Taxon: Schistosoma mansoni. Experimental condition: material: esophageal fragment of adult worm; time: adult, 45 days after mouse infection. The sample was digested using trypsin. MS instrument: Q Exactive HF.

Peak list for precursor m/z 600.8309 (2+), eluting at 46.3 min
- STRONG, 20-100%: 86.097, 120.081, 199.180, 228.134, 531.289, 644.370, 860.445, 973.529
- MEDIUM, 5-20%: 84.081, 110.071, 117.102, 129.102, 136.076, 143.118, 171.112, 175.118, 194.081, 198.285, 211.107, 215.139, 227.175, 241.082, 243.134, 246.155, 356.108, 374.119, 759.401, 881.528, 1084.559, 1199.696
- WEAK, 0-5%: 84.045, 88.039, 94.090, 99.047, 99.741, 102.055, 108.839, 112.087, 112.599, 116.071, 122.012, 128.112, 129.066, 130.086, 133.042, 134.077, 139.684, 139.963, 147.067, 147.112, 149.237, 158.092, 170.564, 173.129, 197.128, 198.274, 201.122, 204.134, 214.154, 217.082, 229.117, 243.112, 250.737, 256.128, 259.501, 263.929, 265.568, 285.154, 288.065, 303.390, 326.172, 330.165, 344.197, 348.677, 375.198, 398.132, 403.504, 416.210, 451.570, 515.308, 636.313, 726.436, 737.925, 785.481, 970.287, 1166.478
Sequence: VQITDIGVEAR
Estimated probability: 0.99
Theoretical neutral mass: 1199.6510 Da
Share of listed intensity explained: 63%
Cleavages seen: 8 of 10
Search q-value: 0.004
Residues the ladder does not order: V1-Q2, G7-V8
Peak labels: 84.045 -> Imm-E-H2O | 86.097 -> Imm-L/I | 88.039 -> Imm-D | 102.055 -> Imm-E | 112.087 -> Imm-R-NH3 | 143.118 -> internal IG-CO | 158.092 -> y1-NH3 | 171.112 -> internal IG | 175.118 -> y1 | 197.128 -> internal IT-H2O | 201.122 -> internal DI-CO | 211.107 -> b2-NH3 | 215.139 -> internal IT | 217.082 -> internal TD | 228.134 -> b2 | 229.117 -> internal DI | 246.155 -> y2 | 330.165 -> internal ITD | 375.198 -> y3 | 531.289 -> y5 | 644.370 -> y6 | 759.401 -> y7 | 860.445 -> y8 | 973.529 -> y9 | 1084.559 -> y10-NH3